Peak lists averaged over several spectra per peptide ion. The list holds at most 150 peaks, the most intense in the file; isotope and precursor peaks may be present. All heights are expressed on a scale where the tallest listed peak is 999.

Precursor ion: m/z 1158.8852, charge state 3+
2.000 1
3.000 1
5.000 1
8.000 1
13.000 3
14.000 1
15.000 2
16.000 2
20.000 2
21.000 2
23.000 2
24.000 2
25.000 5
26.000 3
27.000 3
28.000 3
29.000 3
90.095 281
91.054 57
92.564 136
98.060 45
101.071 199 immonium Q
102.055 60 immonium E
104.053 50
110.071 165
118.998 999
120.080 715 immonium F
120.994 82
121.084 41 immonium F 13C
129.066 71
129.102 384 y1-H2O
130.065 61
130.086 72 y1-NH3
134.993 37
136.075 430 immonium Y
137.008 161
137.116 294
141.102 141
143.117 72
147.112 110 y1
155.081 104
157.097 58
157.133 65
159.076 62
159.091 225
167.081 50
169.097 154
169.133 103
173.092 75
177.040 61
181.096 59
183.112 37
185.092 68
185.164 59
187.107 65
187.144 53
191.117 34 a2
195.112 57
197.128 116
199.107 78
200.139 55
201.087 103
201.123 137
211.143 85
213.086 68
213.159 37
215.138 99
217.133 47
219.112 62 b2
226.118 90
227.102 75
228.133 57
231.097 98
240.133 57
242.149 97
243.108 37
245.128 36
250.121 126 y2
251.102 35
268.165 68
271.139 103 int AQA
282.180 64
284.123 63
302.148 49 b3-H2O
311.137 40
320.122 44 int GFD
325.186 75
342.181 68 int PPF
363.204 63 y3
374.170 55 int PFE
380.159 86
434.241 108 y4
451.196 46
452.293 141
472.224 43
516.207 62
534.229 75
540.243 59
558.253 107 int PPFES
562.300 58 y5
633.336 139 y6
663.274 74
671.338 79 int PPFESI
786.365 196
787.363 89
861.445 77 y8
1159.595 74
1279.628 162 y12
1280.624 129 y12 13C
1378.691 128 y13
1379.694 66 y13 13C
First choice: FATEASYPPFESIDANN[+0.9840]QIVGFDVDLAQALCK [uncertain, 50%]; else FATEASYPPFESIDAN[+0.9840]NQIVGFDVDLAQALCK [uncertain, 40%]
Too few site-determining ions to place the modification firmly.
Source protein: Putative ABC transporter arginine-binding protein 2 (artI, P30859)

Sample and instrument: Sample species: Escherichia coli. Dissociation method: HCD.